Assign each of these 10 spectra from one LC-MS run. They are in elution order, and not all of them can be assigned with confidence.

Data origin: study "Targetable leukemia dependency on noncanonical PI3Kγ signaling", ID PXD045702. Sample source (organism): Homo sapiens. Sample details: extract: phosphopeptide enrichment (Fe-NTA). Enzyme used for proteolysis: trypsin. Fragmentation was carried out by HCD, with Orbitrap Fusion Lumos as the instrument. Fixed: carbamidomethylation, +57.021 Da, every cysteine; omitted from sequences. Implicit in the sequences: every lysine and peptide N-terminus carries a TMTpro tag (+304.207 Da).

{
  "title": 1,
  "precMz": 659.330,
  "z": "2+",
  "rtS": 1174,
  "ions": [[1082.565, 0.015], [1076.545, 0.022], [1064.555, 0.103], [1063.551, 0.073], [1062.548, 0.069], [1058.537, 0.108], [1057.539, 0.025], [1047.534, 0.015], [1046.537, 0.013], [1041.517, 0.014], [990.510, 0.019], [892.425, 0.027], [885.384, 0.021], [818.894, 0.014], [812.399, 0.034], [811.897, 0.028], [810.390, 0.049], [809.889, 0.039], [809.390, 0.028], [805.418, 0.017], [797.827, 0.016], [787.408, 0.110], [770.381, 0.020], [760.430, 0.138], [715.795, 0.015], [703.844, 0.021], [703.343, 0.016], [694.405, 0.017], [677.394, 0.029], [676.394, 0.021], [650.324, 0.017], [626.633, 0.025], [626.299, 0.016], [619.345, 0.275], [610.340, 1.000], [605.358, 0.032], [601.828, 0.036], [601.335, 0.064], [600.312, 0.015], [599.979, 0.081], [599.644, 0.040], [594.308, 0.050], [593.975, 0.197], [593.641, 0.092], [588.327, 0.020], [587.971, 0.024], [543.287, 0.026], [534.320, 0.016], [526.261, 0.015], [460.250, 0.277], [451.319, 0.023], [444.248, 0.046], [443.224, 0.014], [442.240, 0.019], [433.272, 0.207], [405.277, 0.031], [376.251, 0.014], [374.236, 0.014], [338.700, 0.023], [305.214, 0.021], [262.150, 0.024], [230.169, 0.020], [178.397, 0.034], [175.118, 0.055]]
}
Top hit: QPFT[+79.9663]PTSR
Certainty: confident, 98%
Protein's organism: Homo sapiens
Peak annotations: 175.118: y1 +R; 262.150: y2 +S; 460.250: y4 +PT; 885.384: y7 +PFT[+79.9663]; 433.272: b1 +Q; 677.394: b3 +PF; 442.240: y4-H2O; 443.224: y4-NH3; 543.287: y5-H3PO4; 787.408: y7-H3PO4; 760.430: b4-H3PO4; 405.277: a1; 610.340: p-H3PO4++; 650.324: p-H2O++; 305.214: whole tag

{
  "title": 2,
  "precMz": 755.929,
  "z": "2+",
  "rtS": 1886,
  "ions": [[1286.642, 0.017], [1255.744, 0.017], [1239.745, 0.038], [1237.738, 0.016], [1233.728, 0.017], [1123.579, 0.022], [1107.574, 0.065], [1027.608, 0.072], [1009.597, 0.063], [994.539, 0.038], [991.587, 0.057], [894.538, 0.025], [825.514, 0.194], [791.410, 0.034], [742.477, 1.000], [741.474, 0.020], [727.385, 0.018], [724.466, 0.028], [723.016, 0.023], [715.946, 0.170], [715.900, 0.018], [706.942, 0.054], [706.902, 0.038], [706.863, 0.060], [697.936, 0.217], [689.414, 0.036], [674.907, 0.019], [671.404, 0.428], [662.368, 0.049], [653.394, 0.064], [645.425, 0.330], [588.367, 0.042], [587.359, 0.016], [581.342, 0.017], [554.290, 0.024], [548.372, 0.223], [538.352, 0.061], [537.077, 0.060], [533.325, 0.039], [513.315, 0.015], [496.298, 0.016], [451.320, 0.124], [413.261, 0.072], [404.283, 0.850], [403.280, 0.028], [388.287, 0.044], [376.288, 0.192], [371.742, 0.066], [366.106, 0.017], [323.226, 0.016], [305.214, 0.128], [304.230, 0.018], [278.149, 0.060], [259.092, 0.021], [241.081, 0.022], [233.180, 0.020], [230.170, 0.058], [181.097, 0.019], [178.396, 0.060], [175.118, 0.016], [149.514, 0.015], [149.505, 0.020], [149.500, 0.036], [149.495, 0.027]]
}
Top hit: VPST[+79.9663]PPPK
Certainty: confident, 99%
Protein's organism: Homo sapiens
Peak annotations: 451.320: y1 +K; 548.372: y2 +P; 645.425: y3 +P; 742.477: y4 +P; 371.742: y4++; 1107.574: y7 +PST[+79.9663]; 554.290: y7++; 404.283: b1 +V; 588.367: b3 +PS; 724.466: y4-H2O; 825.514: y5-H3PO4; 413.261: y5-H3PO4++; 1009.597: y7-H3PO4; 671.404: b4-H3PO4; 376.288: a1; 706.942: p-H3PO4++; 366.106: internal PST[+79.9663]; 305.214: whole tag

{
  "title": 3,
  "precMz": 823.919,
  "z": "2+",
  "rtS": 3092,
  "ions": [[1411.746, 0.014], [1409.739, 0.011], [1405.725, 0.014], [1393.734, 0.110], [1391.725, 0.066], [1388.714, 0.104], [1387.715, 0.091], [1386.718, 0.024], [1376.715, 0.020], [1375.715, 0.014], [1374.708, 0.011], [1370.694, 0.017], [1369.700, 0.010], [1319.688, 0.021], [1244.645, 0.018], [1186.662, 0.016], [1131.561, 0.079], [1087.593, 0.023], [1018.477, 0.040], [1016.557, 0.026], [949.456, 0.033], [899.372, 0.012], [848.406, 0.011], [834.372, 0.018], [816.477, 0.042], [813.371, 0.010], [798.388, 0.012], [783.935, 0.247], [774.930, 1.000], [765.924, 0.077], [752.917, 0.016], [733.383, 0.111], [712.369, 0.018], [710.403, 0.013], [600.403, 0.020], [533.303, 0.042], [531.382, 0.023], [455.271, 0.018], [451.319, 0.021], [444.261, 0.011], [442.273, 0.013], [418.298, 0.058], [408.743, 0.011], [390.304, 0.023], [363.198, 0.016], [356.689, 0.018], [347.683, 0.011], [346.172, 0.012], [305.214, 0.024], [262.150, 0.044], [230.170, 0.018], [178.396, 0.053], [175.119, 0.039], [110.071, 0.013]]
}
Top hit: LLS[+79.9663]TDAEAVSTR
Certainty: confident, 98%
Protein's organism: Homo sapiens
Peak annotations: 175.119: y1 +R; 363.198: y3 +ST; 533.303: y5 +AV; 733.383: y7 +AE; 848.406: y8 +D; 949.456: y9 +T; 418.298: b1 +L; 531.382: b2 +L; 346.172: y3-NH3; 444.261: y4-H2O; 1018.477: y10-H3PO4; 1131.561: y11-H3PO4; 600.403: b3-H3PO4; 816.477: b5-H3PO4; 1016.557: b7-H3PO4; 1087.593: b8-H3PO4; 1186.662: b9-H3PO4; 390.304: a1; 774.930: p-H3PO4++; 305.214: whole tag

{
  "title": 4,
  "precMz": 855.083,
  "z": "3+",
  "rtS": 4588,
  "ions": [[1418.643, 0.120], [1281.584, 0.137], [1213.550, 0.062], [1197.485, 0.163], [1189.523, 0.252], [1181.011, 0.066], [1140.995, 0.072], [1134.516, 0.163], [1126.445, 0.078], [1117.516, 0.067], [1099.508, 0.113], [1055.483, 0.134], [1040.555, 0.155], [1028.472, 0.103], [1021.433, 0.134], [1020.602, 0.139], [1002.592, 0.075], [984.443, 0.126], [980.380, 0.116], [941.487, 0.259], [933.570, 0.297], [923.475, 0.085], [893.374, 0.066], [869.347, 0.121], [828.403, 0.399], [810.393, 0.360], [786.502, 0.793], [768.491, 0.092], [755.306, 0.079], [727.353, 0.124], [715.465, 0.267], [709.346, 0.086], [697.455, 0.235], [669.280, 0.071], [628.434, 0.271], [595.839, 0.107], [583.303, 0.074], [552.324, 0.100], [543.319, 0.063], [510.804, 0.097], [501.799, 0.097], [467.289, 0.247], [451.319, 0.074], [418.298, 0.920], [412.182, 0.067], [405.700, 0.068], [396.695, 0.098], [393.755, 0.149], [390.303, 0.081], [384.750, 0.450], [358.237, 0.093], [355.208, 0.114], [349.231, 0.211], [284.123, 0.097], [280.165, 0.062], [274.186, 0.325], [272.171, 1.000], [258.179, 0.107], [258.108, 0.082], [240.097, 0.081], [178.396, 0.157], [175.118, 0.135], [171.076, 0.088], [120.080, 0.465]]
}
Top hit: IPISAFSTSSAAEQNSNTT[+79.9663]PR
Certainty: fairly confident, 95%
Protein's organism: Homo sapiens
Peak annotations: 175.118: y1 +R; 272.171: y2 +P; 755.306: y6; 869.347: y7 +N; 1126.445: y9 +EQ; 1197.485: y10 +A; 418.298: b1 +I; 628.434: b3 +PI; 715.465: b4 +S; 786.502: b5 +A; 933.570: b6 +F; 1020.602: b7 +S; 355.208: y3-H3PO4; 980.380: y8-NH3; 1028.472: y9-H3PO4; 1099.508: y10-H3PO4; 669.280: y12-H2O++; 697.455: b4-H2O; 768.491: b5-H2O; 1002.592: b7-H2O; 390.303: a1; 240.097: internal EQ-H2O; 258.108: internal EQ; 120.080: F immonium

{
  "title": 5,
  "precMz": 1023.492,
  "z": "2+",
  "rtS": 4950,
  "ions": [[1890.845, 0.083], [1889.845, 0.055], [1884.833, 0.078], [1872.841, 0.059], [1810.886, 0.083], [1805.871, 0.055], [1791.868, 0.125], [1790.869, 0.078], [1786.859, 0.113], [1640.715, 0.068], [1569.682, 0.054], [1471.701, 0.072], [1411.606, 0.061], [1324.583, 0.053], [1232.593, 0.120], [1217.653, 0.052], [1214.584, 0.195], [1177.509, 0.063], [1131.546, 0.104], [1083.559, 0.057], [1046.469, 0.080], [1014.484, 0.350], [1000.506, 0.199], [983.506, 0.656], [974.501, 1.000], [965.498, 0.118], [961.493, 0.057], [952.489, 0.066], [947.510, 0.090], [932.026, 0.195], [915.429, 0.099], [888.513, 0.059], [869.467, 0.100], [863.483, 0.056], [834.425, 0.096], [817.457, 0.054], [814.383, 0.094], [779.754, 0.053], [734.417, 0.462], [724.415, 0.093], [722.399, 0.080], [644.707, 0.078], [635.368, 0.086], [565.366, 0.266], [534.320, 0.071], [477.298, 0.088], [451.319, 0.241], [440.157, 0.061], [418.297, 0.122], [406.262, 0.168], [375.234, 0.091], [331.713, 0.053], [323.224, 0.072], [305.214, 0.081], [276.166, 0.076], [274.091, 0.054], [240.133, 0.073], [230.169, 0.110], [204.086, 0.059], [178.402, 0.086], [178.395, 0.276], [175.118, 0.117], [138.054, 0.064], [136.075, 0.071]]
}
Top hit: TAGTSFMMTPY[+79.9663]VVTR
Certainty: fairly confident, 90%
Alternatives: TAGTSFMMT[+79.9663]PYVVTR - doubtful, 5%
Positional isomers that this scan does not fully resolve.
Peak annotations (top candidate): 175.118: y1 +R; 276.166: y2 +T; 375.234: y3 +V; 814.383: y6 +PY[+79.9663]V; 915.429: y7 +T; 1046.469: y8 +M; 1177.509: y9 +M; 1324.583: y10 +F; 1411.606: y11 +S; 1569.682: y13 +GT; 1640.715: y14 +A; 406.262: b1 +T; 477.298: b2 +A; 534.320: b3 +G; 635.368: b4 +T; 722.399: b5 +S; 869.467: b6 +F; 1000.506: b7 +M; 1131.546: b8 +M; 1232.593: b9 +T; 1214.584: b9-H2O; 974.501: p-H3PO4++; 1014.484: p-H2O++; 440.157: internal PY[+79.9663]V; 136.075: Y immonium; 305.214: whole tag

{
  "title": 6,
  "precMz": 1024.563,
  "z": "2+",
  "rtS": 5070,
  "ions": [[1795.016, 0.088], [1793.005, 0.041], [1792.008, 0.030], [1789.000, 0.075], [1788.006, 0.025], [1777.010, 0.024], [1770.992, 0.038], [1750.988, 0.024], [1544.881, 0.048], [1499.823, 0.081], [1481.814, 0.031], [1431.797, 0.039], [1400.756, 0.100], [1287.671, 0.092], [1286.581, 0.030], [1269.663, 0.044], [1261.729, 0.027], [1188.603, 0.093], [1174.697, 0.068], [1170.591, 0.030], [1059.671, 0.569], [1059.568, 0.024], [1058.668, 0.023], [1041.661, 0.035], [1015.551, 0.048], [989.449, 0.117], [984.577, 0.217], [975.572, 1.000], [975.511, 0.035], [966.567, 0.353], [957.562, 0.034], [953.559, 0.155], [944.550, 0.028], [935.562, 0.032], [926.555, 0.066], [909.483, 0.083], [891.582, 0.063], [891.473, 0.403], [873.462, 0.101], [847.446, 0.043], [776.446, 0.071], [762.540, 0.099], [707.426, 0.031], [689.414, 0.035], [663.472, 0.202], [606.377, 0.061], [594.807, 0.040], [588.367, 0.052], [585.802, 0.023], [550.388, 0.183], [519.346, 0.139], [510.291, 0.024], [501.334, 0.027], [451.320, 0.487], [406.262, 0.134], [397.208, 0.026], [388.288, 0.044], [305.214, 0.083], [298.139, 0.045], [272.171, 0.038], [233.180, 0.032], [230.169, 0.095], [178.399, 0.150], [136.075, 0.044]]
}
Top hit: TISTS[+79.9663]DPAEVLVK
Certainty: fairly confident, 85%
Alternatives: TIST[+79.9663]SDPAEVLVK - doubtful, 15%
Positional isomers that this scan does not fully resolve.
Protein's organism: Homo sapiens
Peak annotations (top candidate): 451.320: y1 +K; 550.388: y2 +V; 663.472: y3 +L; 762.540: y4 +V; 891.582: y5 +E; 1059.671: y7 +PA; 1174.697: y8 +D; 406.262: b1 +T; 519.346: b2 +I; 606.377: b3 +S; 707.426: b4 +T; 989.449: b6 +S[+79.9663]D; 1286.581: b9 +PAE; 1041.661: y7-H2O; 1431.797: y11-H3PO4; 1544.881: y12-H3PO4; 501.334: b2-H2O; 588.367: b3-H2O; 689.414: b4-H2O; 776.446: b5-H3PO4; 891.473: b6-H3PO4; 1059.568: b8-H3PO4; 1188.603: b9-H3PO4; 1287.671: b10-H3PO4; 1400.756: b11-H3PO4; 1499.823: b12-H3PO4; 975.572: p-H3PO4++; 1015.551: p-H2O++; 298.139: internal PAE; 397.208: internal PAEV; 510.291: internal PAEVL; 305.214: whole tag

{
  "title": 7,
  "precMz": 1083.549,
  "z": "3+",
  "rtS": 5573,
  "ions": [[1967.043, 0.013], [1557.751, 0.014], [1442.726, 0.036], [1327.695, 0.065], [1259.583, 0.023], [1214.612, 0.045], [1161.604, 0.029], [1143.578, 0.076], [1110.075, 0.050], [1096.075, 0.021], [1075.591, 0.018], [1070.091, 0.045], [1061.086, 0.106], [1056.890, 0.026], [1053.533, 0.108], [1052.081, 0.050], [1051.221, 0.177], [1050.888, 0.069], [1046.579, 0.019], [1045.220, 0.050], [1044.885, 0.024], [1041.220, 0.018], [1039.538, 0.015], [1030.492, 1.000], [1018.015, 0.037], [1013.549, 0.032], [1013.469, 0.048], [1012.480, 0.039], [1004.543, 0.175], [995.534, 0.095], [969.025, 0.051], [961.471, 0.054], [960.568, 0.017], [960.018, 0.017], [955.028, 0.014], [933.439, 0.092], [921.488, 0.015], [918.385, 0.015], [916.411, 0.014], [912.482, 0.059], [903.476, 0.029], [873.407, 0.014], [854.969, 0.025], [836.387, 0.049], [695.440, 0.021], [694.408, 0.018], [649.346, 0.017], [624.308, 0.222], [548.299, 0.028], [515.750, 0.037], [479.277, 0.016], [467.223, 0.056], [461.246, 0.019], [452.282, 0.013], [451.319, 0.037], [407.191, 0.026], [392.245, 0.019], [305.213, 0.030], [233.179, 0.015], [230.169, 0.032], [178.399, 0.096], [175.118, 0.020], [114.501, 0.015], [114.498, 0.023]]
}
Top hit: SSS[+79.9663]TGNLLDKDDLAIPPPDYGAASR
Certainty: leaning, 75%
Alternatives: SSST[+79.9663]GNLLDKDDLAIPPPDYGAASR - doubtful, 20%
Positional isomers that this scan does not fully resolve.
Protein's organism: Homo sapiens
Peak annotations (top candidate): 175.118: y1 +R; 461.246: y5; 624.308: y6 +Y; 836.387: y8 +PD; 933.439: y9 +P; 467.223: y9++; 1030.492: y10 +P; 515.750: y10++; 1143.578: y11 +I; 1214.612: y12 +A; 1327.695: y13 +L; 1442.726: y14 +D; 1557.751: y15 +D; 995.534: y16++ +K; 392.245: b1 +S; 479.277: b2 +S; 918.385: b6; 1259.583: b9 +LLD; 961.471: b12++ +KDD; 1018.015: b13++ +L; 1053.533: b14++ +A; 1110.075: b15++ +I; 916.411: y9-NH3; 1012.480: y10-H2O; 548.299: b3-H3PO4; 649.346: b4-H3PO4; 1013.469: b7-H2O; 1046.579: b8-H3PO4; 1161.604: b9-H3PO4; 854.969: b11-H3PO4++; 912.482: b12-H3PO4++; 969.025: b13-H3PO4++; 1004.543: b14-H3PO4++; 1061.086: b15-H3PO4++; 1050.888: p-H3PO4+++; 407.191: internal PPPD; 305.213: whole tag; 1051.221: p-H3PO4+++ isotope

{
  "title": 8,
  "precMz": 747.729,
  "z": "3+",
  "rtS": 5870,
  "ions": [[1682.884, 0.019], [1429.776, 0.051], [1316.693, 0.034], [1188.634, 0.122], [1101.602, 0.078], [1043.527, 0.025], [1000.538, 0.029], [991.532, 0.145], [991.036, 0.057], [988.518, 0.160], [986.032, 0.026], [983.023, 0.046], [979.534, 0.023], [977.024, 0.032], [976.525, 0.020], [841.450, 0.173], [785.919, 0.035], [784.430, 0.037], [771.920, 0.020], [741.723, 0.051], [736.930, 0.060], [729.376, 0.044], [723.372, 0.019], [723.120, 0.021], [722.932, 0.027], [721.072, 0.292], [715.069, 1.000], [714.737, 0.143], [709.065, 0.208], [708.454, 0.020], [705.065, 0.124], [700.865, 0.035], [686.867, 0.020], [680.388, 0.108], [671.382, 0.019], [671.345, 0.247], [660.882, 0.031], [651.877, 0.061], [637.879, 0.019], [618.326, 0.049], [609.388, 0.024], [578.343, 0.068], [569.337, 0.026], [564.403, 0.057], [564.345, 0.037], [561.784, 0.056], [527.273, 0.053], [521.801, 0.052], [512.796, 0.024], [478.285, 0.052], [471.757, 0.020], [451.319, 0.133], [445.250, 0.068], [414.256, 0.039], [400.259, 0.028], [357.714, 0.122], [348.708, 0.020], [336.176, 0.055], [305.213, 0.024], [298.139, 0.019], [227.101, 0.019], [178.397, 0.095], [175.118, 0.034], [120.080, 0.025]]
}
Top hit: RPSS[+79.9663]LQSLFGLPEAAGAR
Certainty: fairly confident, 85%
Alternatives: RPS[+79.9663]SLQSLFGLPEAAGAR - doubtful, 15%
Positional isomers that this scan does not fully resolve.
Protein's organism: Homo sapiens
Peak annotations (top candidate): 175.118: y1 +R; 445.250: y5; 671.345: y7 +PE; 336.176: y7++; 784.430: y8 +L; 841.450: y9 +G; 988.518: y10 +F; 1101.602: y11 +L; 1188.634: y12 +S; 1316.693: y13 +Q; 1429.776: y14 +L; 527.273: b6++; 700.865: b9++ +SLF; 729.376: b10++ +G; 785.919: b11++ +L; 1682.884: y17-H3PO4; 357.714: b4-H3PO4++; 414.256: b5-H3PO4++; 478.285: b6-H3PO4++; 521.801: b7-H3PO4++; 561.784: b7-H2O++; 578.343: b8-H3PO4++; 618.326: b8-H2O++; 651.877: b9-H3PO4++; 680.388: b10-H3PO4++; 736.930: b11-H3PO4++; 715.069: p-H3PO4+++; 741.723: p-H2O+++; 227.101: internal PE; 298.139: internal PEA; 120.080: F immonium; 305.213: whole tag

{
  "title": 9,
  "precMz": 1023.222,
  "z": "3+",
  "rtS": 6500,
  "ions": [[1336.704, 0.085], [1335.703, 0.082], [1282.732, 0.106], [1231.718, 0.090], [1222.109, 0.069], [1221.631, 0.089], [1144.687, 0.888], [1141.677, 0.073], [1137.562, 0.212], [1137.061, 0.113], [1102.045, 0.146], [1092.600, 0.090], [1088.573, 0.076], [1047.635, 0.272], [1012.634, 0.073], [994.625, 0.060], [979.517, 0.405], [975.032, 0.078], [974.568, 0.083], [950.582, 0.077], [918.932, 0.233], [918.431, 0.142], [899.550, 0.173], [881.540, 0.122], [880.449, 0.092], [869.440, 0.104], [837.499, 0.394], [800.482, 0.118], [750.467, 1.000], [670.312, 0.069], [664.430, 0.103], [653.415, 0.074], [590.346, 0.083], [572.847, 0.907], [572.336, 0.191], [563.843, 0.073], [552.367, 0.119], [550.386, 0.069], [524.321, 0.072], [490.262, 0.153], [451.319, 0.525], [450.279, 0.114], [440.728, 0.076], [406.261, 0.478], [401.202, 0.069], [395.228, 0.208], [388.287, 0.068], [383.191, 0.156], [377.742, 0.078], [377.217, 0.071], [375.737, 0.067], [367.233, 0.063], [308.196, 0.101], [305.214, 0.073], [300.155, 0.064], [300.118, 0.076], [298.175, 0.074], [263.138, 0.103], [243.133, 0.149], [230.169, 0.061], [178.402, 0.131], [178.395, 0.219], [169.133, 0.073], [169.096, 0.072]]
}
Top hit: TPS[+79.9663]PLVLEGTIEQSSPPLSPTTK
Certainty: confident, 98%
Protein's organism: Homo sapiens
Peak annotations: 451.319: y1 +K; 552.367: y2 +T; 653.415: y3 +T; 750.467: y4 +P; 375.737: y4++; 837.499: y5 +S; 950.582: y6 +L; 1047.635: y7 +P; 524.321: y7++; 1144.687: y8 +P; 572.847: y8++; 1231.718: y9 +S; 406.261: b1 +T; 670.312: b3 +PS[+79.9663]; 880.449: b5 +PL; 979.517: b6 +V; 1092.600: b7 +L; 563.843: y8-H2O++; 572.336: b3-H3PO4; 881.540: b6-H3PO4; 994.625: b7-H3PO4; 243.133: internal LE; 298.175: internal PLS; 300.155: internal LEG; 308.196: internal PPL; 395.228: internal SPPL; 401.202: internal LEGT; 305.214: whole tag

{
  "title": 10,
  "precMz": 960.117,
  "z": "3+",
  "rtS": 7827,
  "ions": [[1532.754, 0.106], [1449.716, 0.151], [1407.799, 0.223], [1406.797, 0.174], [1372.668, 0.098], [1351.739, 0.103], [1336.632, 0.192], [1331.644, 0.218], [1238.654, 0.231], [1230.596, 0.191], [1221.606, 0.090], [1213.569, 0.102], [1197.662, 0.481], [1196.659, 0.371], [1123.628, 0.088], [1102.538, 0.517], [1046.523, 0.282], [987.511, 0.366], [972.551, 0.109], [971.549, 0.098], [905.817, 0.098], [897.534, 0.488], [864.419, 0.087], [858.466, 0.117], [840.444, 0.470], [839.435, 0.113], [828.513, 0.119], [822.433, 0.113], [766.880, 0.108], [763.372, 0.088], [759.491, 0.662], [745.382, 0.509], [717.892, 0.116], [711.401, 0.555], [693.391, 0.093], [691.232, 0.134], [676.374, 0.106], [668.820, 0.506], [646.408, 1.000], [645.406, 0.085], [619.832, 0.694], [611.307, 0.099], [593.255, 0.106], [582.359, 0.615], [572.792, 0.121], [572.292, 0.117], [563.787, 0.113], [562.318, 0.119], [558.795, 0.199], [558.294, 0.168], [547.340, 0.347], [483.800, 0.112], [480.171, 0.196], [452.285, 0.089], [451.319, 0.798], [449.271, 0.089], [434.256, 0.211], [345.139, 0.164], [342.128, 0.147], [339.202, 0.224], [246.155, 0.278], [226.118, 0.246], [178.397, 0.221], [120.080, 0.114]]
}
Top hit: ELVLS[+79.9663]S[+79.9663]PEDLTQDFEEMK
Certainty: confident, 99%
Protein's organism: Homo sapiens
Peak annotations: 451.319: y1 +K; 582.359: y2 +M; 711.401: y3 +E; 840.444: y4 +E; 987.511: y5 +F; 1102.538: y6 +D; 1230.596: y7 +Q; 1331.644: y8 +T; 434.256: b1 +E; 547.340: b2 +L; 646.408: b3 +V; 759.491: b4 +L; 693.391: y3-H2O; 822.433: y4-H2O; 1213.569: y7-NH3; 828.513: b5-H3PO4; 1221.606: b8-H3PO4; 1336.632: b9-H3PO4; 1449.716: b10-H3PO4; 342.128: internal PED; 345.139: internal TQD; 120.080: F immonium